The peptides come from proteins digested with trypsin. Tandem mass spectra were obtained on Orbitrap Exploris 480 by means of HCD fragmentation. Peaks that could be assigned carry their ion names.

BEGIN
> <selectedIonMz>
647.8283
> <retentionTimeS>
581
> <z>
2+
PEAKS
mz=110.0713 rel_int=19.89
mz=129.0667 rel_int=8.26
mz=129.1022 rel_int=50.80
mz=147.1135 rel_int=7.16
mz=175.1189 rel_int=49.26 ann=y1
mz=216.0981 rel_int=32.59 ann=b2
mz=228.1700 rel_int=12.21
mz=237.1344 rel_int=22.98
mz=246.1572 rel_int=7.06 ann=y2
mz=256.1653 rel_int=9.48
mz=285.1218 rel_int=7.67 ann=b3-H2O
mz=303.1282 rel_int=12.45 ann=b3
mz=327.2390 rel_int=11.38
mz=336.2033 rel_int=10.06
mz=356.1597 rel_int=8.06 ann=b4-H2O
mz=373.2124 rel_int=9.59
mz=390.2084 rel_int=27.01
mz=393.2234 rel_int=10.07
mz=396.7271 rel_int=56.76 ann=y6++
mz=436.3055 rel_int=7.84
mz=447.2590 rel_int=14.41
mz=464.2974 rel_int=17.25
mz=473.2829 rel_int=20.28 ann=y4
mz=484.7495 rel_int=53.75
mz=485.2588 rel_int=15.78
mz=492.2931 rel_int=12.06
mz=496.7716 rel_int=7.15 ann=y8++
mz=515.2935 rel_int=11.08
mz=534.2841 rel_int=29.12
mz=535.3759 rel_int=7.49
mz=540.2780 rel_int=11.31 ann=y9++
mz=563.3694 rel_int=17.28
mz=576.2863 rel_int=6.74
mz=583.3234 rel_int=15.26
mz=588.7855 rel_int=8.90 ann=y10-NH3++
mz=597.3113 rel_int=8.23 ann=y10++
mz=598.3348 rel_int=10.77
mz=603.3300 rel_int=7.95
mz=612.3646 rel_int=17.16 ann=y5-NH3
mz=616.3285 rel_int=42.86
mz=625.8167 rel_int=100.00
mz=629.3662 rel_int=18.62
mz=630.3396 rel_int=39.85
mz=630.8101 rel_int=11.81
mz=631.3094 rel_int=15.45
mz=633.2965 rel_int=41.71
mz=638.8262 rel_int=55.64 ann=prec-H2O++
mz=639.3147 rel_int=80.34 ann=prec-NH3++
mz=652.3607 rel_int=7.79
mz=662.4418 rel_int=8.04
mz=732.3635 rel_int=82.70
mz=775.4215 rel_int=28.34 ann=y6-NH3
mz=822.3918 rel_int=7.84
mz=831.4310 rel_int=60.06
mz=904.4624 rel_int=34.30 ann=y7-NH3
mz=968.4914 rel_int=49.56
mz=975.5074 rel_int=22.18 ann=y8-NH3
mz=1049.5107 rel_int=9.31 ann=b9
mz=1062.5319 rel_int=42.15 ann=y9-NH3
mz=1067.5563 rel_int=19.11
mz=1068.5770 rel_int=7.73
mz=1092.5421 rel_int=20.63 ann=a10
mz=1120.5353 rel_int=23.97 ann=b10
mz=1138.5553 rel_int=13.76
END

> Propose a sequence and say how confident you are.
TNSAEYRVQAR (near certain, 99%)
Probable co-eluting peptide: VKVHVVGADGTGR (2+, m/z 647.87): b2 228.1700, b3 327.2390, y4 390.2084, b4 464.2974, b5 563.3694, y7 633.2965, y8 732.3635, y9 831.4310, y10 968.4914, y11 1067.5563